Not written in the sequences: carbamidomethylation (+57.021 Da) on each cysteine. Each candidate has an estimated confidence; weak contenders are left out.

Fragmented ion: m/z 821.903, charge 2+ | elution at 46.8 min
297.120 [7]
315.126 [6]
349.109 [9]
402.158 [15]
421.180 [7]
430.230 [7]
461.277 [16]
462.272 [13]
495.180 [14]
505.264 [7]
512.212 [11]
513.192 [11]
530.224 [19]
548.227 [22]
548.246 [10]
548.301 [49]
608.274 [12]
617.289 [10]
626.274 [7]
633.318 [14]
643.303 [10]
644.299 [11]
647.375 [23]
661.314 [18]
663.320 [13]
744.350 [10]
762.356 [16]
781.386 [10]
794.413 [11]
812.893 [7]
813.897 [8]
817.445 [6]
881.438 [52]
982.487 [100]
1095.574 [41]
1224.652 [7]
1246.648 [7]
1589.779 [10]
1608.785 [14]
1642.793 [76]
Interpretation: SGSTSQLTSM(+15.99)VSSVQK
P(correct): 0.90
Elemental formula: C65H115N19O28S
Calculated mass: 1641.7880 Da
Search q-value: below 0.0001
Protein match: Heme A synthase-mitochondrial ferredoxin fusion protein (etp1, Q10361)
Position in protein: 286-301
Species: Schizosaccharomyces pombe
Observed mass: 1641.791 Da
Peak identities:
461.277 → y4
548.301 → y5
647.375 → y6
794.413 → y7
881.438 → y8
982.487 → y9
1095.574 → y10
548.227 → b6
661.314 → b7
762.356 → b8
817.445 → y8-CH4SO
315.126 → b4-H2O
402.158 → b5-H2O
530.224 → b6-H2O
643.303 → b7-H2O
644.299 → b7-NH3
744.350 → b8-H2O
633.318 → a7
812.893 → precursor-H2O++
1642.793 → precursor
430.230 → int(TSQL)

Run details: Species: Schizosaccharomyces pombe 927. Anti-cMyc immunoprecipitation from mitochondria (Mg2+), short SDS-PAGE migration, Coomassie staining, in-gel trypsin digestion; nanoElute C18 Aurora column 100 min gradient, timsTOF Pro PASEF DDA, m/z 100-1700. Recorded for this sample: material: mitochondria; extract: anti-cMyc immunoprecipitate. Proteolytic enzyme: trypsin. Instrument for these spectra: timsTOF Pro.